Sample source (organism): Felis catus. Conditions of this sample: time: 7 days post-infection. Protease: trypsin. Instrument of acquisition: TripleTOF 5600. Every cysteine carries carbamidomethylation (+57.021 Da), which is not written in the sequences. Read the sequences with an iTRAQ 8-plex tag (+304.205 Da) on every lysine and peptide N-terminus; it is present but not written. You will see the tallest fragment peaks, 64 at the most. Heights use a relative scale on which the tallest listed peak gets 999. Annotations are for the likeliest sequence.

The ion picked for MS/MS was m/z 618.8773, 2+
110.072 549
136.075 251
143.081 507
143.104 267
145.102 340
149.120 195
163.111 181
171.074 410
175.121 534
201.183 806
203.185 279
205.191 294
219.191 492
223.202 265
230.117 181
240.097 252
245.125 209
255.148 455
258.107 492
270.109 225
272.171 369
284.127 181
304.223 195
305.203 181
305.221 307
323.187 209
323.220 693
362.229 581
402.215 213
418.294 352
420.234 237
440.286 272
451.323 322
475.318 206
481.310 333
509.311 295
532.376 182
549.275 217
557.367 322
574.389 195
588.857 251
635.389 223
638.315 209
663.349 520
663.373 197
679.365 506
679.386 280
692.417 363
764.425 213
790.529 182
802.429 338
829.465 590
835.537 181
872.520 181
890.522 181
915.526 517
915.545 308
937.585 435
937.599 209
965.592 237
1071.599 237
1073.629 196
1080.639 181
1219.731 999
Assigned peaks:
y1: 175.121
y2-NH3: 255.148
y2: 272.171
y3-NH3: 402.215
b1: 418.294
y4-NH3: 549.275
b2-NH3: 557.367
b2: 574.389
y5: 663.373
y6-NH3: 802.429
a5: 937.599
b5: 965.592
Candidate: IRPFFPR
Confidence: probable, 90%
Modifications: only the fixed ones; Elemental formula: C53[13C]7H93N16[15N]O11; Calculated mass: 1235.7446 Da; Share of listed intensity explained: 18%; Backbone bonds with an ion: 4 of 6; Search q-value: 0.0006; Measured neutral mass: 1235.740 Da; Order not shown by the fragments: P3-F5